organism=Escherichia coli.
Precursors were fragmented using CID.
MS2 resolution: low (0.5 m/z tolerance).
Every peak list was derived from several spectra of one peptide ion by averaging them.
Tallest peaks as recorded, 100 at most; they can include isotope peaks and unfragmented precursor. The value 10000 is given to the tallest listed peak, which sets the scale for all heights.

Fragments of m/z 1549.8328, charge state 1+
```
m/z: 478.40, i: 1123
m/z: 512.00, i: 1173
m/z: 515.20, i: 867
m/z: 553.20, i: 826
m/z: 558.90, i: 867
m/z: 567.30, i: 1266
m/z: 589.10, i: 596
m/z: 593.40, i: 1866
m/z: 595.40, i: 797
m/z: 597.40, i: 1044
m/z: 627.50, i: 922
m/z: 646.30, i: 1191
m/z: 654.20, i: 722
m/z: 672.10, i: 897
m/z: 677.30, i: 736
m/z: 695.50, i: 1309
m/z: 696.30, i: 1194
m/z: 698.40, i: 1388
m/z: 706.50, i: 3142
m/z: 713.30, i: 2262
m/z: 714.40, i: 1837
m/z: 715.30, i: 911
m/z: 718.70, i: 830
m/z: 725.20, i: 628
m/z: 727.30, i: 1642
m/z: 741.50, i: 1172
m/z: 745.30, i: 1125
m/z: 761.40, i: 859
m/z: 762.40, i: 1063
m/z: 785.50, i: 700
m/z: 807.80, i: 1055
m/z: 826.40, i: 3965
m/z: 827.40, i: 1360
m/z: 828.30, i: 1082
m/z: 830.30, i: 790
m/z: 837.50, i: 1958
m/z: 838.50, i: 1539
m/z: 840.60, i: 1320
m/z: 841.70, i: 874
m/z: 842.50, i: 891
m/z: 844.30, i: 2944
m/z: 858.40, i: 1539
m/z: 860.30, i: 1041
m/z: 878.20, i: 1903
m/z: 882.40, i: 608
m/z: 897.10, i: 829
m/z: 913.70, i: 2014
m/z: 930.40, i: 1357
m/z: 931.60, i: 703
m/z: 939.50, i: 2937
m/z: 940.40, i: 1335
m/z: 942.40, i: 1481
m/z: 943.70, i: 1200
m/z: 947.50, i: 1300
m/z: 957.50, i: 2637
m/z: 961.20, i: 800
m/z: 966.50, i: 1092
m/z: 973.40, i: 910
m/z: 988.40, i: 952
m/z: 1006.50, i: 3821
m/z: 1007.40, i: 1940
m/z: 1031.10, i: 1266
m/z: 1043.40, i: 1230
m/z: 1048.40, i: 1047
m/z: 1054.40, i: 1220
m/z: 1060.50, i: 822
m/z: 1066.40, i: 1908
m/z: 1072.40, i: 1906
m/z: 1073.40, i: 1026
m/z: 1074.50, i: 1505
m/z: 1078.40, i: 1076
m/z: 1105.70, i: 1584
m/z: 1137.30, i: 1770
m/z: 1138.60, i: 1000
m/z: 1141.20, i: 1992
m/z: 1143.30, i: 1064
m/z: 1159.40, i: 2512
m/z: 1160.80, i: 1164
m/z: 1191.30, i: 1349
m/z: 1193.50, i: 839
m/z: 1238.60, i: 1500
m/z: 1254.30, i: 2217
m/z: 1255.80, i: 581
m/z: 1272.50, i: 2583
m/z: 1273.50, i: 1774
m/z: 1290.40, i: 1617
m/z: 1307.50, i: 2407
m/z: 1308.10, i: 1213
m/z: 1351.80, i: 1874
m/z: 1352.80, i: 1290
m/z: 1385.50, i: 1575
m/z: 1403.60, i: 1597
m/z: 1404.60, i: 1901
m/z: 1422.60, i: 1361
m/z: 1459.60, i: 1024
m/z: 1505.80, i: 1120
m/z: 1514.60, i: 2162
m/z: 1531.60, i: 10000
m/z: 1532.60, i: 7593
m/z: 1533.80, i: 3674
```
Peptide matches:
1. VVITATQMLDSMIK (0.99)
Modifications: none; Elemental formula: C67H120N16O21S2; Explained intensity: 31%; Cleavages seen: 8 of 13
Identified fragments: 706.50 [y6], 713.30 [b7], 826.40 [b8-H2O], 827.40 [b8-H2O isotope], 844.30 [b8], 939.50 [b9-H2O], 940.40 [b9-H2O isotope], 957.50 [b9], 1048.40 [y9-H2O], 1054.40 [b10-H2O], 1066.40 [y9], 1072.40 [b10], 1073.40 [b10 isotope], 1159.40 [b11], 1238.60 [y11], 1272.50 [b12-H2O], 1273.50 [b12-H2O isotope], 1385.50 [b13-H2O], 1403.60 [b13], 1531.60 [precursor-H2O]